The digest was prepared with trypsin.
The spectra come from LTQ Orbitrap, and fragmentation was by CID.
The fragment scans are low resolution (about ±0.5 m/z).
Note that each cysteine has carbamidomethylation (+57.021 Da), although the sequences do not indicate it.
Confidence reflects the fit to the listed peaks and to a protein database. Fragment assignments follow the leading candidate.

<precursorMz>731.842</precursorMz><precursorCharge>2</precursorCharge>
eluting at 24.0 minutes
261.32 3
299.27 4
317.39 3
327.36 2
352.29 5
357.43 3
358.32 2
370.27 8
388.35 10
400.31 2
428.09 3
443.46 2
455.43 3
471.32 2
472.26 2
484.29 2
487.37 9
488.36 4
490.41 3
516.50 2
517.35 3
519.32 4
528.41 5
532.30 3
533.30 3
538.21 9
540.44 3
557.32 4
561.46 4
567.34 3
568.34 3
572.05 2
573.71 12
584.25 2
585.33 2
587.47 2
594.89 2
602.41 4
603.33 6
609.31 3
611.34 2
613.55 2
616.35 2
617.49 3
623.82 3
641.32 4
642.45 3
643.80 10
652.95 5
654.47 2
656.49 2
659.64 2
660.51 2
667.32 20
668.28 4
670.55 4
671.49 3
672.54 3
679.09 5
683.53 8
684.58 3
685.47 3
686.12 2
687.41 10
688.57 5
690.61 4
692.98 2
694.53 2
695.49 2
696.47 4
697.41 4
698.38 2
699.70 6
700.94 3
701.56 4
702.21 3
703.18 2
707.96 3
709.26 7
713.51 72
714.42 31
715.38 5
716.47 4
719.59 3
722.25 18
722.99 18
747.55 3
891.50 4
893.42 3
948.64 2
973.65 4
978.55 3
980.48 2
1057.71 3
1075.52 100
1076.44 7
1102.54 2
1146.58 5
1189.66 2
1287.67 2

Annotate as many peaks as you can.
m/z 490.41: y4
m/z 561.46: y5 +A
m/z 747.55: y7 +GE
m/z 891.50: y9 +GS
m/z 978.55: y10 +S
m/z 1075.52: y11 +P
m/z 538.21: y11++
m/z 1146.58: y12 +A
m/z 573.71: y12++
m/z 388.35: b5
m/z 1102.54: b13
m/z 1189.66: b14 +S
m/z 472.26: y4-H2O
m/z 643.80: y14-H2O++
m/z 687.41: y15-H2O++
m/z 299.27: b4-H2O
m/z 370.27: b5-H2O
m/z 722.99: precursor-H2O++
m/z 1076.44: y11 isotope

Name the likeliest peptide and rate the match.
ASSAAPSGSGEAESVR
Assignment confidence: 99%
Runners-up: none

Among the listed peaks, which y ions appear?
y4, y5, y7, y9, y10, y11 and y12.

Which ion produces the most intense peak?
m/z 1075.52: y11, the last 11 residues (PSGSGEAESVR), charge 1+.